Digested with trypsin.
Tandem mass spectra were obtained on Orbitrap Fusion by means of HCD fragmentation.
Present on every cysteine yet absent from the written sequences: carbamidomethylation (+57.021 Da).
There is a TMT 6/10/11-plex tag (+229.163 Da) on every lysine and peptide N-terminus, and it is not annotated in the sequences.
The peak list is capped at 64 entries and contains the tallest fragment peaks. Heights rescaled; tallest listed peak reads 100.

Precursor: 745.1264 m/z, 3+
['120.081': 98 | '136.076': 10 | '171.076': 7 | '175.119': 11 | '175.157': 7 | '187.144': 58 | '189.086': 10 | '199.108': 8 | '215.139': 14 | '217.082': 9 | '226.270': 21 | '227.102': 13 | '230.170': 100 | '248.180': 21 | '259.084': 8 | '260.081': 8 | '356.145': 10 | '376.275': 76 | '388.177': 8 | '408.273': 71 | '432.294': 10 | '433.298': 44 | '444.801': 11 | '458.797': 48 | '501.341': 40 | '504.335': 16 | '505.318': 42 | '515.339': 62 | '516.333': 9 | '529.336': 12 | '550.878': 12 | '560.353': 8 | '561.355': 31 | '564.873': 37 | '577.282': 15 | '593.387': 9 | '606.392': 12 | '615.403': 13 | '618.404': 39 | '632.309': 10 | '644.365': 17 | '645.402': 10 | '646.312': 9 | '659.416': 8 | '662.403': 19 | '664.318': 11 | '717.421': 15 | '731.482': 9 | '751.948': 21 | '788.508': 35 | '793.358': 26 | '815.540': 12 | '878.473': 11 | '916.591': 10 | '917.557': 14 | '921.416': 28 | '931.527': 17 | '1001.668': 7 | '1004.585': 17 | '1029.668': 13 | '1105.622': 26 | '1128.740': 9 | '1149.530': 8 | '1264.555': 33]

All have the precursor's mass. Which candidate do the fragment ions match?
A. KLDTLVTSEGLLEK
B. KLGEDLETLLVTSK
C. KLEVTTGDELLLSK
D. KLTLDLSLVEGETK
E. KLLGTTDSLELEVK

Pick A, KLDTLVTSEGLLEK.

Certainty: confident, 99%
Identified fragments:
tag ion	230.170
y1	376.275
b3++	408.273
b5++	515.339
b4++	458.797
y2	505.318
y3	618.404
b6++	564.873
y5	788.508
y8	1105.622
b10++	751.948
y7	1004.585
y6	917.557
b5	1029.668
b7++	615.403
b3	815.540
b7-H2O++	606.392
b4	916.591
b6	1128.740
y4	731.482